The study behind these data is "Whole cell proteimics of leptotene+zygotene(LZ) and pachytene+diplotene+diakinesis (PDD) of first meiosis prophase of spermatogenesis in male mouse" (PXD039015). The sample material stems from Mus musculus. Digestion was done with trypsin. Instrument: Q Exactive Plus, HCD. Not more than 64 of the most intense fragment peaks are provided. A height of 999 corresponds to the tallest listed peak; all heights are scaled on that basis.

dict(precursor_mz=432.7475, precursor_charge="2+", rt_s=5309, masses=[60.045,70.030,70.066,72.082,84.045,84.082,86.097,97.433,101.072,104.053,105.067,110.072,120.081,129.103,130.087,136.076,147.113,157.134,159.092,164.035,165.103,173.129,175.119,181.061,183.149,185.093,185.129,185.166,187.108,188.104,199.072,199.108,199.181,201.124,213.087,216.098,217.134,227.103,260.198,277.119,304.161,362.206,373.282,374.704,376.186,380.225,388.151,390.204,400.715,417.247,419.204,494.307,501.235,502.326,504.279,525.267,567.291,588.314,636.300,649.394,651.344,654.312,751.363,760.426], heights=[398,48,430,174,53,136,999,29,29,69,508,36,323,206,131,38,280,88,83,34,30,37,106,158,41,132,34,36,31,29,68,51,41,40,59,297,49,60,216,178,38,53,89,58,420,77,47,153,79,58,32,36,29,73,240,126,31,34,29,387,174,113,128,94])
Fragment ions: 147.113: y1 | 260.198: y2 | 373.282: y3 | 502.326: y4 | 649.394: y5 | 216.098: b2 | 129.103: y1-H2O | 130.087: y1-NH3 | 760.426: y6-NH3 | 380.225: y6-H2O++ | 199.072: b2-NH3 | 60.045: a1 | 188.104: a2 | 277.119: int(FE) | 390.204: int(FEI) | 84.045: immonium E-H2O | 84.082: immonium K-NH3 | 86.097: immonium L/I | 101.072: immonium Q | 120.081: immonium F
Leading candidate: SQFEILK, probability 0.50; else SQFELLK, probability 0.50
I/L variants: identical fragment masses.
Observed mass: 863.480 Da